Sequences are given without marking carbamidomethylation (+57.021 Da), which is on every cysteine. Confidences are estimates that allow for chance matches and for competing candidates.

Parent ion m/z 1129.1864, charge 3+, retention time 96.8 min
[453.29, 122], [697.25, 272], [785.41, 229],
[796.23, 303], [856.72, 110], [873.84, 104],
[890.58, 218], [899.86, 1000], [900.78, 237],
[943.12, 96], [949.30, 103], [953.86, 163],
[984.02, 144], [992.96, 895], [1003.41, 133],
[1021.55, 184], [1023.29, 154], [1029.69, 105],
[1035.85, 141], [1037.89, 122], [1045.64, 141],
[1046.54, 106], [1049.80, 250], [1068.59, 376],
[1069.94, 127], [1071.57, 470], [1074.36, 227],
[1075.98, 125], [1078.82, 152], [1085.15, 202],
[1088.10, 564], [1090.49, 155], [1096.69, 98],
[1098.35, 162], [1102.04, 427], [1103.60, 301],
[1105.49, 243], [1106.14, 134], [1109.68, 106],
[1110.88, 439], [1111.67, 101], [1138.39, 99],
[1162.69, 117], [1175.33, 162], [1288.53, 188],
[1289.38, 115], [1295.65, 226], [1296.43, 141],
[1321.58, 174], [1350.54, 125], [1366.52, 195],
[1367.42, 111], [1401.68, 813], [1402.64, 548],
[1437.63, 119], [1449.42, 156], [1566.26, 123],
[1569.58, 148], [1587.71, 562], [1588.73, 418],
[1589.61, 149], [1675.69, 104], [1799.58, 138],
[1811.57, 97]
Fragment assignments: 697.25 = y5, 785.41 = b14-H2O^2, 796.23 = y6, 856.72 = y14^2, 899.86 = y15^2, 949.30 = y16^2, 984.02 = y17-H2O^2, 992.96 = y17^2, 1023.29 = y8, 1049.80 = y18^2, 1106.14 = y19^2, 1138.39 = y9, 1175.33 = b10, 1288.53 = b11, 1289.38 = b11 iso1, 1295.65 = b23^2, 1321.58 = y23^2, 1366.52 = y11, 1367.42 = y11 iso1, 1401.68 = b12, 1587.71 = b14, 1588.73 = b14 iso1
Top hit: YQLPNEDLDSLISVSTDEDLDNLVDEYDR (very strong)
Modified residues: none
Calculated mass: 3384.5369 Da
Mass error: +0.1 ppm
Explained intensity: 45%
Bond coverage: 12 of 28
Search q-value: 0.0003
Measured neutral mass: 3384.537 Da
Residues whose order the peaks leave open: Y1-E6, D7-S10, T16-E18, D19-L20, N22-L23, D25-R29

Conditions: Proteins were subjected to digestion with trypsin. How were the ions fragmented? By CID. The fragment scans are low resolution (about ±0.5 m/z).